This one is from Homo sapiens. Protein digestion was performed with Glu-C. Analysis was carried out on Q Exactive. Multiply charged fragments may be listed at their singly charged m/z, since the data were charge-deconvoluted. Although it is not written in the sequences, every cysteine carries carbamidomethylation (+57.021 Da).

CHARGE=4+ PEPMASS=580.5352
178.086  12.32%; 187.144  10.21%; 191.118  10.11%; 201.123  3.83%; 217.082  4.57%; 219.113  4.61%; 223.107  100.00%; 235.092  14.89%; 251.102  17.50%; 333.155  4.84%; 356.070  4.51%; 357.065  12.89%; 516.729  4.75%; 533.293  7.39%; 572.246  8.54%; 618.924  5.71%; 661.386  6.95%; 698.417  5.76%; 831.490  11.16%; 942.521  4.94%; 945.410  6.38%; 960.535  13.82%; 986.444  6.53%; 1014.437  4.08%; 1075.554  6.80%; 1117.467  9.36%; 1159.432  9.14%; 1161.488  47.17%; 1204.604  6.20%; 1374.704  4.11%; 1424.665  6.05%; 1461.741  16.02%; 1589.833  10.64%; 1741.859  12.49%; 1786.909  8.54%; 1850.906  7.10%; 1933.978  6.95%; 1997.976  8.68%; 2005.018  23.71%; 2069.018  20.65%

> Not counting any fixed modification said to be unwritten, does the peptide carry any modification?
Affirmative: oxidation on M6.

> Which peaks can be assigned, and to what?
191.118 [int. AF-28] | 201.123 [int. IS] | 217.082 [y(2)-18] | 219.113 [int. AF] | 223.107 [a(2)] | 235.092 [y(2)] | 251.102 [b(2)] | 333.155 [int. AFN] | 533.293 [y(5)] | 661.386 [y(6)] | 831.490 [y(8)] | 942.521 [y(9)-18] | 945.410 [b(8)] | 960.535 [y(9)] | 1075.554 [y(10)] | 1204.604 [y(11)] | 1374.704 [y(13)] | 1461.741 [y(14)] | 1589.833 [y(15)] | 1786.909 [y(17)-64] | 1850.906 [y(17)] | 1933.978 [y(18)-64] | 1997.976 [y(18)] | 2005.018 [y(19)-64] | 2069.018 [y(19)]

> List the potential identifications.
1. SYAFNM[Oxidation]KSAVEDEGLKGKISE, 0.99

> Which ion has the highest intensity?
The m/z 223.107 peak is a(2), meaning the first 2 residues (SY), charge 1+, minus CO.